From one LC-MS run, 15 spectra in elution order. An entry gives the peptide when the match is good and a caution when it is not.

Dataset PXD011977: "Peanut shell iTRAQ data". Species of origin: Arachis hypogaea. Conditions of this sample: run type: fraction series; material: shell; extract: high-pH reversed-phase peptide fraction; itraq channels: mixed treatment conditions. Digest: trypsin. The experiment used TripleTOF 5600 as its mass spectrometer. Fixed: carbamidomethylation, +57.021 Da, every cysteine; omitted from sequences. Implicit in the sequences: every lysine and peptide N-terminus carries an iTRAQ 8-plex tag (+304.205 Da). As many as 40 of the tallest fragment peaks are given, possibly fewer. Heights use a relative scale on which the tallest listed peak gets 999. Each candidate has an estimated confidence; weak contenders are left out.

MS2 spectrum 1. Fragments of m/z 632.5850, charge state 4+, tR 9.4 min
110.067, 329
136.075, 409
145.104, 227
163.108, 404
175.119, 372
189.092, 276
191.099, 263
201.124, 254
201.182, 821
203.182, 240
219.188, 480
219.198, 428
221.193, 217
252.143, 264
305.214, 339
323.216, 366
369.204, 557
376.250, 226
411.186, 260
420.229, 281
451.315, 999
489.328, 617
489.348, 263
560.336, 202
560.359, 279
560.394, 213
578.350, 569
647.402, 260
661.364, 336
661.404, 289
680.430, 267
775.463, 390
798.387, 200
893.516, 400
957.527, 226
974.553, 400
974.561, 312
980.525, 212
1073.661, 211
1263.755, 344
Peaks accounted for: nothing assigned
Candidates, best first: no peptide assigned

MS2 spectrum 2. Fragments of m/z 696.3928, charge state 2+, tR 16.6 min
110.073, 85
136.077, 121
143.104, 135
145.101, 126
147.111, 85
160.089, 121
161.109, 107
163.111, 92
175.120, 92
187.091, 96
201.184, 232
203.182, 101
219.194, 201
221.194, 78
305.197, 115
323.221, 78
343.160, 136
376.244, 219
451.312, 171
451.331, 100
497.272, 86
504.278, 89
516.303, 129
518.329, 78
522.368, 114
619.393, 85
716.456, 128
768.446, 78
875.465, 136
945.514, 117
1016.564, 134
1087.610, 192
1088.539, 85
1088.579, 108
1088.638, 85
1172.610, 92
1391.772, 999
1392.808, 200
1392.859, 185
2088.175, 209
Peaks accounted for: y1 +R 175.120, y4 +EIS 504.278, y9 945.514, y10 +A 1016.564, b1 +A 376.244, b3 +AA 518.329
Candidates, best first:
1. AAAVAAEEISR: 0.75

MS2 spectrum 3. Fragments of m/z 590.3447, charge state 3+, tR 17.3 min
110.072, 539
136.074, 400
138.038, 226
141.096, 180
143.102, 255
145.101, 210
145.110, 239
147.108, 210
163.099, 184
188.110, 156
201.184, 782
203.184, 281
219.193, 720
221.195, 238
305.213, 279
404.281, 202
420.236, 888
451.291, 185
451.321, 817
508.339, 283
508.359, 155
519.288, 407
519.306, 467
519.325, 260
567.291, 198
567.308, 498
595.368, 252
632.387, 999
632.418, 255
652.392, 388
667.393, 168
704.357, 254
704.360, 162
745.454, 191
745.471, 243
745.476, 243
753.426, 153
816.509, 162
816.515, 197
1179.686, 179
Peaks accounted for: y1 +K 451.321, y2 +G 508.339, y3 +S 595.368, y4 +G 652.392, y5 +T 753.426, b1 +D 420.236, b2 +V 519.306, b3 +I 632.387, b4 +I 745.476, b5 +A 816.515, whole tag 305.213
Candidates, best first:
1. DVIIAAETGSGK: 0.99

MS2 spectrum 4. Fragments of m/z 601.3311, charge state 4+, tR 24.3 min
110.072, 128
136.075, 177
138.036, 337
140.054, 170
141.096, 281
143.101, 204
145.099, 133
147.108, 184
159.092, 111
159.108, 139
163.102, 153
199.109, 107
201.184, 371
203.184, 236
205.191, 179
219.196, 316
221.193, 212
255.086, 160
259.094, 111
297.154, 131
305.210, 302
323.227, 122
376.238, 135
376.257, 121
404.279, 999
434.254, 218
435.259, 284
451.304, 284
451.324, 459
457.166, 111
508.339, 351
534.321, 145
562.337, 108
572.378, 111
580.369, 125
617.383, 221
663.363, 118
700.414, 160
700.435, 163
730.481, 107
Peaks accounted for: y1 +K 451.324, y2 +G 508.339, b1 +V 404.279, b3 +PA 572.378, b4 +Q 700.435
Candidates, best first:
1. VPAQIPSPEDDAEQLGK: 0.85

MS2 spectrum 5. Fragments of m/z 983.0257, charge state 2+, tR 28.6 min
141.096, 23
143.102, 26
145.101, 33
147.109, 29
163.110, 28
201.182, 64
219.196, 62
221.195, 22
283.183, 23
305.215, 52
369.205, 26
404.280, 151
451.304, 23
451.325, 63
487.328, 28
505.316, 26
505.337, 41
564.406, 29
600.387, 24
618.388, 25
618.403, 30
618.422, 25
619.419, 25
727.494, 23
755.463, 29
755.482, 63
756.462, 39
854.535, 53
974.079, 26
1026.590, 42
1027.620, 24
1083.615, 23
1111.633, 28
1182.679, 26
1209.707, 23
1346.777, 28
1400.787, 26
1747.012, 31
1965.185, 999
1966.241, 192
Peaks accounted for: nothing assigned
Candidates, best first: not identified
Several fragments fit a peptide of similar m/z: VTLHVGDGVAFLK, charge 2, m/z 982.60; its peaks: y2 564.406, b5 854.535, b7 1026.590, b8 1083.615, b9 1182.679, y9 1209.707, y10 1346.777, b11 1400.787

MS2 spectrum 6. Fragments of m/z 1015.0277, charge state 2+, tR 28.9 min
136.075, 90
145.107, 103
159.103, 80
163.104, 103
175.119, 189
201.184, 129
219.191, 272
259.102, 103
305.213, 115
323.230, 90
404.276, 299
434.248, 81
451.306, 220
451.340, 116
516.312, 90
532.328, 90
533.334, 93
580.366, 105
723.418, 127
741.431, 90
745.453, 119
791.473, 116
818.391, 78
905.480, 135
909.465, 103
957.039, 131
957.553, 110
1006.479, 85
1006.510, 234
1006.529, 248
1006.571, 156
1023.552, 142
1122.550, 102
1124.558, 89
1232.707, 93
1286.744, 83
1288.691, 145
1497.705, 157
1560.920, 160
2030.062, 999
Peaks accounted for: y1 +R 175.119, y4 +VIE 516.312, y7 +PYE 905.480, y8 +T 1006.529, y12 1497.705, b1 +V 404.276, b7 1124.558, b6-NH3 1006.479, prec-NH3++ 1006.510, immonium Y 136.075, whole tag 305.213
Candidates, best first:
1. VQFNDDTPYEVIER: 0.70

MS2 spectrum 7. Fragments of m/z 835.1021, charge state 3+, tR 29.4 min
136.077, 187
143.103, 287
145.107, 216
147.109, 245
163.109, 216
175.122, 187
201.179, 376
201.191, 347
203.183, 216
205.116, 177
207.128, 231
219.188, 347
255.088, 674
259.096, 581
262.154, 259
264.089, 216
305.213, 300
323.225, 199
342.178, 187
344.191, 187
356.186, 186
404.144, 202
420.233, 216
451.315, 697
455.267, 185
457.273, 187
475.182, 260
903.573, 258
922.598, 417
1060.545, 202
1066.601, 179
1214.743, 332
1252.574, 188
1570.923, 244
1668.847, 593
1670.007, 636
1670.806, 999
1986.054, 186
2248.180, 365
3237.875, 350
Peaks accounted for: nothing assigned
Candidates, best first: no confident match

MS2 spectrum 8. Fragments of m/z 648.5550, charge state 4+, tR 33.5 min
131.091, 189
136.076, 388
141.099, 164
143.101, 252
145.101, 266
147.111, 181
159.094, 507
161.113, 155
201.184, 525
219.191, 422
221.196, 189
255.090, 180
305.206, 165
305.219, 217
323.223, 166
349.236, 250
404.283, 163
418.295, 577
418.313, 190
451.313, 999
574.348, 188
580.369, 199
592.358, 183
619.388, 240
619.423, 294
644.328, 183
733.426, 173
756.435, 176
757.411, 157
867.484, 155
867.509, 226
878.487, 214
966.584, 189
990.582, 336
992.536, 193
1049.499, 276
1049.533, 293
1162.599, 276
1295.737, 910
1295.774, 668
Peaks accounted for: nothing assigned
Candidates, best first: none found

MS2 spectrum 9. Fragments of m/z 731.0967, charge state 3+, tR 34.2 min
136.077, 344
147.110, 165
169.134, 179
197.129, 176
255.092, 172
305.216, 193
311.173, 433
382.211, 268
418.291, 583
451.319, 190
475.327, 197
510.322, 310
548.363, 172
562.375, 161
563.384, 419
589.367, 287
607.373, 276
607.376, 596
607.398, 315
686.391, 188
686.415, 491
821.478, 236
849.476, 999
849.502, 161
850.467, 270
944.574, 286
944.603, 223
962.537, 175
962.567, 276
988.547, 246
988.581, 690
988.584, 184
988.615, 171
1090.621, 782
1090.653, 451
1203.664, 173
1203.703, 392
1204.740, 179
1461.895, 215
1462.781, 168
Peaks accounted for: nothing assigned
Candidates, best first: no confident match

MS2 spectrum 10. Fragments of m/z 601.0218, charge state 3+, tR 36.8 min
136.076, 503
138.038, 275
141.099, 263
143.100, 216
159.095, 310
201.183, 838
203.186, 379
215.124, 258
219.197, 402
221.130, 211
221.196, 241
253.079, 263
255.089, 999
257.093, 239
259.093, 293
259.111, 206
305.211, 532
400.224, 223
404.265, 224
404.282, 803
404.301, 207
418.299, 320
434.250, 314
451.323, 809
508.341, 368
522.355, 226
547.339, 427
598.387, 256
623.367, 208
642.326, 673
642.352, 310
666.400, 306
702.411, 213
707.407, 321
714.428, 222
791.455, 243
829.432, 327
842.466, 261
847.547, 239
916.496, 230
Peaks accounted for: nothing assigned
Candidates, best first: no confident match

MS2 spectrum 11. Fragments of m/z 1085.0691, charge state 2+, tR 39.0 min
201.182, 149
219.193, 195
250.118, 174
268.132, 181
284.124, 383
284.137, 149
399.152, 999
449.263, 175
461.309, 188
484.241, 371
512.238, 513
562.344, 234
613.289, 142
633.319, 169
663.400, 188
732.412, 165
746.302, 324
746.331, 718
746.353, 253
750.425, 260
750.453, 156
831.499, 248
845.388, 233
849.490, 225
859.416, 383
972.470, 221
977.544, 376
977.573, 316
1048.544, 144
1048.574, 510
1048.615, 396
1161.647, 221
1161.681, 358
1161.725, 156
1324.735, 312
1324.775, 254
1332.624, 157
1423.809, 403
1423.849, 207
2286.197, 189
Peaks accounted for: nothing assigned
Candidates, best first: none found

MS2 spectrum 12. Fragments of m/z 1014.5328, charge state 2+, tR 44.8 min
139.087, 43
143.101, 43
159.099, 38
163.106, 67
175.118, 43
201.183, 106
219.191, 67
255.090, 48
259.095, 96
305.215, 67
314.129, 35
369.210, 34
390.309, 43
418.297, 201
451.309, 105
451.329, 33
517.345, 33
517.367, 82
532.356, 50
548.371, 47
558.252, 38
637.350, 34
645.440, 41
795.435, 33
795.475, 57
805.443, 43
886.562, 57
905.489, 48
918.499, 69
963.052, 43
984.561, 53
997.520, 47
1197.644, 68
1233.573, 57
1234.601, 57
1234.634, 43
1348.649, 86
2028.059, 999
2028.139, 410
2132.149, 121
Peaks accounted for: y1 +R 175.118, y8 918.499, y11 +DWE 1348.649, b1 +L 418.297, b2 +V 517.367, a1 390.309, prec 2028.059, whole tag 305.215
Candidates, best first:
1. LVYDWELCSNVIGR: 0.75

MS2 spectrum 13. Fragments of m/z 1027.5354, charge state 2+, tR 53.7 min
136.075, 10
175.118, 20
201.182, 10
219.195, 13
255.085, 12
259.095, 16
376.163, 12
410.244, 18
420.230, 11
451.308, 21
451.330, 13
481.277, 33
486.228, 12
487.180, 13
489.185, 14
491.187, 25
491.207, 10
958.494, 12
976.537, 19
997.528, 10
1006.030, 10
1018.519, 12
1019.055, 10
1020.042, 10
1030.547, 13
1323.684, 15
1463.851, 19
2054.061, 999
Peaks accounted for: y1 +R 175.118, y8 958.494, b6 997.528, prec-H2O++ 1018.519, prec 2054.061, immonium Y 136.075
Candidates, best first:
1. TEDYALVTHM(+15.99)LEVGR: 0.55

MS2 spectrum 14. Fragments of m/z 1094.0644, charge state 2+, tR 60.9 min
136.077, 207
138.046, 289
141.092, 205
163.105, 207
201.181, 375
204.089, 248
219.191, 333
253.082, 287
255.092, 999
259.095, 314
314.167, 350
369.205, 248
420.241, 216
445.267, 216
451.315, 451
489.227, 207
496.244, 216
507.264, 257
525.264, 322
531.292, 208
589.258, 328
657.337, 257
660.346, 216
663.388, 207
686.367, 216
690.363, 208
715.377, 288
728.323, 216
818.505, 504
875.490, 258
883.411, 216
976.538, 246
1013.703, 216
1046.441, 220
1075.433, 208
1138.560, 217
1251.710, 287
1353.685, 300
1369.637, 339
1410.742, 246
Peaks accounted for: nothing assigned
Candidates, best first: none found

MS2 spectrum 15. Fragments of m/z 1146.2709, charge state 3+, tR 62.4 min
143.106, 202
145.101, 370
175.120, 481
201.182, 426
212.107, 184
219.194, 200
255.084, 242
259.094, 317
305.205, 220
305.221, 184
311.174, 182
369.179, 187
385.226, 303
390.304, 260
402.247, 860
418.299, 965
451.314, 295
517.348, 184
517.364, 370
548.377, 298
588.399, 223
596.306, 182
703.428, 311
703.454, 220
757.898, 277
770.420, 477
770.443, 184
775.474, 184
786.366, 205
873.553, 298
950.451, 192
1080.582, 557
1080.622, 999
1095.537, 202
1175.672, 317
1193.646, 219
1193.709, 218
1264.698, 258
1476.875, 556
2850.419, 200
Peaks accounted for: nothing assigned
Candidates, best first: none found